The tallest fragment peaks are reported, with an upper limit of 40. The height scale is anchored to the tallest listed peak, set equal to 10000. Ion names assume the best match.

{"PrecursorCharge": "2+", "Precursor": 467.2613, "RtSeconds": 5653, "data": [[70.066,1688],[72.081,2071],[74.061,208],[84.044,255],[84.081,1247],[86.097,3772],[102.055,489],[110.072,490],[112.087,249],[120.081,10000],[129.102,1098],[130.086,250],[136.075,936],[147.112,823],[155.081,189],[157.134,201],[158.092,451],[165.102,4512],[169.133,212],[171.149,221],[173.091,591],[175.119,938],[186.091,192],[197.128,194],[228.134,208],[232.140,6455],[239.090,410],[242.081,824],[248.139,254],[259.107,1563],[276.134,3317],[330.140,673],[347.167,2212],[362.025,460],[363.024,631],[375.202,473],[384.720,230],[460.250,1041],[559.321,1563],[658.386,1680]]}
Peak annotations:
ion	m/z
y(1)	175.119
y(2)	232.140
y(3)	347.167
y(4)	460.250
y(5)	559.321
y(6)	658.386
b(2)	276.134
b(3)	375.202
y(1)-NH3	158.092
y(3)-NH3	330.140
b(2)-NH3	259.107
a(2)	248.139
internal QV	228.134
imm V	72.081
imm Q-NH3	84.044
imm L/I	86.097
imm R-NH3	112.087
imm F	120.081
Assignment: FQVVIN(deam)GR
Posterior probability: 99%
Mods: deamidation on N6; Calculated monoisotopic mass: 932.5080 Da; Intensity explained: 70%; Backbone bonds with an ion: 6 of 7; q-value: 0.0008; From protein: Double-stranded RNA-specific adenosine deaminase (ADAR, P55265); Species: Homo sapiens; Precursor neutral mass: 932.508 Da

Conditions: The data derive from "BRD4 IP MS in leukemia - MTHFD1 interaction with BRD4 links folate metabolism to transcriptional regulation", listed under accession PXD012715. The origin of the sample is Homo sapiens. Sample details: strain: MV4-11; material: nuclear extract of leukemia cells; treatment: anti-BRD4 pull-down; extract: BRD4 immunopurification, on-bead digest. Digestion protease: trypsin. Acquisition: HCD on Q Exactive.